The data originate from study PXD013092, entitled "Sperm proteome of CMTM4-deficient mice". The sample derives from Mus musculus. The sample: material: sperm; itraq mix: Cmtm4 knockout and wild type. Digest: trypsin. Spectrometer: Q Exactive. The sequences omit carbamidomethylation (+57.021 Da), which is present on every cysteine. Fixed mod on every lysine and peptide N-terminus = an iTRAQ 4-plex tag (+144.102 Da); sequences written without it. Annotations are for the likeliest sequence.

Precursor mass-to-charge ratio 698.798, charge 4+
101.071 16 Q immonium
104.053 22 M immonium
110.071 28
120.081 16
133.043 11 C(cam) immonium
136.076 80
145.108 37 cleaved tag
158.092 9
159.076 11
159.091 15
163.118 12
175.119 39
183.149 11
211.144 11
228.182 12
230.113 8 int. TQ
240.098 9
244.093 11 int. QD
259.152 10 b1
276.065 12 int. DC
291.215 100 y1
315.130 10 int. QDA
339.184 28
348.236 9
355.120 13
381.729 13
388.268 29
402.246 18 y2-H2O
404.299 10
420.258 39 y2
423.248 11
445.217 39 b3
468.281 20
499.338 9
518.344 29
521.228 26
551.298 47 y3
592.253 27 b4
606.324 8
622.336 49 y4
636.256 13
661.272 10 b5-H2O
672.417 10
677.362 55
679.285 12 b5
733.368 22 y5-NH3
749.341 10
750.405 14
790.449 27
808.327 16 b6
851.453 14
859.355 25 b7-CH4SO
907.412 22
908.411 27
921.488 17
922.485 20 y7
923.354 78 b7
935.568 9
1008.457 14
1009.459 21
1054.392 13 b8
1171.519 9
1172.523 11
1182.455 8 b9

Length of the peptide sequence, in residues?
22 residues long.

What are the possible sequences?
NADM(+15.99)SEDMQQDAVDCATQAMEK (99%)

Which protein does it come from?
Dynein light chain 2, cytoplasmic (Dynll2, Q9D0M5), residues 10 to 31.

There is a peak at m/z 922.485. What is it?
m/z 922.485 is assigned as y7, that is, the last 7 residues (ATQAMEK), charge 1+.

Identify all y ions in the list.
y1, y2, y3, y4 and y7.